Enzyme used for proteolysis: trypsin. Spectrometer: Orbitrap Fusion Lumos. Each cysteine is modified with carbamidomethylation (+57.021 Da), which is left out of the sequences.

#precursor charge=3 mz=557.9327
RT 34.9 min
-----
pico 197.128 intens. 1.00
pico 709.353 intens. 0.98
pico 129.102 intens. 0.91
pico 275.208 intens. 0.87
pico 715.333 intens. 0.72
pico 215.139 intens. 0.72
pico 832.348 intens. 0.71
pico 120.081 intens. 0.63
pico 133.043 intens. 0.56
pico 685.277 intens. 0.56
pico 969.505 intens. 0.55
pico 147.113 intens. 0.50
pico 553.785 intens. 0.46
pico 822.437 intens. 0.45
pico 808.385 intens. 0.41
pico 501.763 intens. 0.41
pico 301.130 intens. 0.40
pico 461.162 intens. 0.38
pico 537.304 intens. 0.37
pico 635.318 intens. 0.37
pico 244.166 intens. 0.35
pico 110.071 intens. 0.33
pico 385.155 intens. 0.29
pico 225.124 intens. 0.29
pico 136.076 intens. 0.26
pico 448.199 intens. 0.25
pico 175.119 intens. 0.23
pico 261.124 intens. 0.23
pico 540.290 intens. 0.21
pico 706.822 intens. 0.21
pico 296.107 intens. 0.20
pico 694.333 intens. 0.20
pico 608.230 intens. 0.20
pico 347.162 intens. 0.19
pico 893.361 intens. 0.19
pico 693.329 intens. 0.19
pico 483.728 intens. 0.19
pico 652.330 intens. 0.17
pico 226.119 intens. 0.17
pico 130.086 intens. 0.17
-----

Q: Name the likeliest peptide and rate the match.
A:
* ELCYHFLGDFDKK, 0.99

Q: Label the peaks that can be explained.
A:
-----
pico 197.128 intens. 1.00 unknown
pico 709.353 intens. 0.98 y6
pico 129.102 intens. 0.91 y1-H2O
pico 275.208 intens. 0.87 y2
pico 715.333 intens. 0.72 y11++
pico 215.139 intens. 0.72 a2
pico 832.348 intens. 0.71 b6-H2O
pico 120.081 intens. 0.63 Imm-F
pico 133.043 intens. 0.56 Imm-C(cam)
pico 685.277 intens. 0.56 b5-H2O
pico 969.505 intens. 0.55 y8
pico 147.113 intens. 0.50 y1
pico 553.785 intens. 0.46 y9++
pico 822.437 intens. 0.45 y7
pico 808.385 intens. 0.41 unknown
pico 501.763 intens. 0.41 unknown
pico 301.130 intens. 0.40 int. YH
pico 461.162 intens. 0.38 int. CYH
pico 537.304 intens. 0.37 y4
pico 635.318 intens. 0.37 y10++
pico 244.166 intens. 0.35 unknown
pico 110.071 intens. 0.33 Imm-H
pico 385.155 intens. 0.29 b3-H2O
pico 225.124 intens. 0.29 b2-H2O
pico 136.076 intens. 0.26 Imm-Y
pico 448.199 intens. 0.25 int. YHF
pico 175.119 intens. 0.23 unknown
pico 261.124 intens. 0.23 unknown
pico 540.290 intens. 0.21 unknown
pico 706.822 intens. 0.21 y11-NH3++
pico 296.107 intens. 0.20 unknown
pico 694.333 intens. 0.20 unknown
pico 608.230 intens. 0.20 int. CYHF
pico 347.162 intens. 0.19 unknown
pico 893.361 intens. 0.19 unknown
pico 693.329 intens. 0.19 unknown
pico 483.728 intens. 0.19 unknown
pico 652.330 intens. 0.17 y5
pico 226.119 intens. 0.17 unknown
pico 130.086 intens. 0.17 y1-NH3
-----